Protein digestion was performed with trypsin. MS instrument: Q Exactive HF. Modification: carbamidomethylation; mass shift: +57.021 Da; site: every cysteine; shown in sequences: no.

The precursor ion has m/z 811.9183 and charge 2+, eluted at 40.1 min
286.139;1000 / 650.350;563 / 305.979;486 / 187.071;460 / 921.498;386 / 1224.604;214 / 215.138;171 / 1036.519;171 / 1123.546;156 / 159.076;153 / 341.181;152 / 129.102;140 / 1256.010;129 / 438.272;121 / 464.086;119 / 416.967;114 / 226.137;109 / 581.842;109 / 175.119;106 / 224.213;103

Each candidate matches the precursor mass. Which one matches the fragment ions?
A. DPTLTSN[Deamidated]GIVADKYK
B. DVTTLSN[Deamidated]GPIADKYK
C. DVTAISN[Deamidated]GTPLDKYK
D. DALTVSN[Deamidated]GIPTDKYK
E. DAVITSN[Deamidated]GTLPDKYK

Answer: E
Tally of matched b and y ions: 1 for A, 1 for B, 4 for C, 5 for D and 8 for E.

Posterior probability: 99%
Marked peaks: {"b3": 286.139, "y5": 650.350, "b2": 187.071, "y8": 921.498, "y11": 1224.604, "IT internal": 215.138, "y9": 1036.519, "y10": 1123.546, "a2": 159.076, "PDK internal": 341.181, "y1-H2O": 129.102, "y3": 438.272}